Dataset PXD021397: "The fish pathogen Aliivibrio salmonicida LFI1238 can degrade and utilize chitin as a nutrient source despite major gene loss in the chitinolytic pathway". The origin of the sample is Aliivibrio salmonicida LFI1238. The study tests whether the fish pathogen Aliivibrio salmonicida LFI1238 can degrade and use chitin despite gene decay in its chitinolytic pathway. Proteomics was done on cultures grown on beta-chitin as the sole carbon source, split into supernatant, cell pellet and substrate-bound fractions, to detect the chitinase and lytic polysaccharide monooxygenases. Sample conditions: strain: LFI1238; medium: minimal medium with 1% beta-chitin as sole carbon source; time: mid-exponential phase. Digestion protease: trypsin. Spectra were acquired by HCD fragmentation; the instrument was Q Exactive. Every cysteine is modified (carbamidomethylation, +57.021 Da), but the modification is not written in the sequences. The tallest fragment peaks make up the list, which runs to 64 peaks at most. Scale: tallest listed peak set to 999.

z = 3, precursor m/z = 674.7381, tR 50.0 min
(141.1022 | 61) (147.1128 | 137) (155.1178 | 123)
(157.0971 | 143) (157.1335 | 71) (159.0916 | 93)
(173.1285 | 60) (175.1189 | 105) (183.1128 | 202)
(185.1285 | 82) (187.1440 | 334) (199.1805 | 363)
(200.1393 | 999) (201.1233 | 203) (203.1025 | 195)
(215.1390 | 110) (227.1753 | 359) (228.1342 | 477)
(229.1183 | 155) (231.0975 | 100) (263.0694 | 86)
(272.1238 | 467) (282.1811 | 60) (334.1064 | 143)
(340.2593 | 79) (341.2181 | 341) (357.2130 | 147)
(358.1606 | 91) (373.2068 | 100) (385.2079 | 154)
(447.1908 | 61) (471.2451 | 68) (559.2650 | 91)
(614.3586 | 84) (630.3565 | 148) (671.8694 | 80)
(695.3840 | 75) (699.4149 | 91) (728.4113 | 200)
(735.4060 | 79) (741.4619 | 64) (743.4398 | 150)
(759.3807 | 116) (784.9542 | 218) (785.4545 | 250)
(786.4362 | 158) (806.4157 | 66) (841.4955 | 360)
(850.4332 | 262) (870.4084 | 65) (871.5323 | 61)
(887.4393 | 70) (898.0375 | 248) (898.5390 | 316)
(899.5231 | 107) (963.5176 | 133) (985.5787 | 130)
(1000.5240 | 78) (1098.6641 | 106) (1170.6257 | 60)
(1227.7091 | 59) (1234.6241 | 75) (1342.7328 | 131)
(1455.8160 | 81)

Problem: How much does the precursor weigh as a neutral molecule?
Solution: With 1.00728 as the proton mass, (m/z − 1.00728) × 3 = 2021.192 Da.

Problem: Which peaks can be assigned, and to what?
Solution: 147.1128 = y(1)+ +K, 373.2068 = y(3)+ +PE, 630.3565 = y(5)+ +TR, 743.4398 = y(6)+ +I, 871.5323 = y(7)+ +K, 985.5787 = y(8)+ +N, 1098.6641 = y(9)+ +L, 1227.7091 = y(10)+ +E, 614.3586 = y(10)++, 1342.7328 = y(11)+ +D, 671.8694 = y(11)++, 1455.8160 = y(12)+ +I, 728.4113 = y(12)++, 784.9542 = y(13)++ +I, 841.4955 = y(14)++ +L, 898.0375 = y(15)++ +I, 228.1342 = b(2)+ +NL, 341.2181 = b(3)+ +I, 200.1393 = a(2)+, 340.2593 = int. LIL, 358.1606 = int. IDE, 471.2451 = int. IIDE, 785.4545 = y(13)++ M+1, 898.5390 = y(15)++ M+1

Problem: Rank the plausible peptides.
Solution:
1) NLILIIDELNKITRPEK | high, 99%

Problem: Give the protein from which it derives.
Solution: Uncharacterized protein (VSAL_I2431, B6EK61), residues 75 to 91.

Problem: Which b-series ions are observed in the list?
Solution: b2 and b3.

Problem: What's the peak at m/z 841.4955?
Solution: The signal at m/z 841.4955 is annotated y(14)++: the last 14 residues (LIIDELNKITRPEK), charge 2+.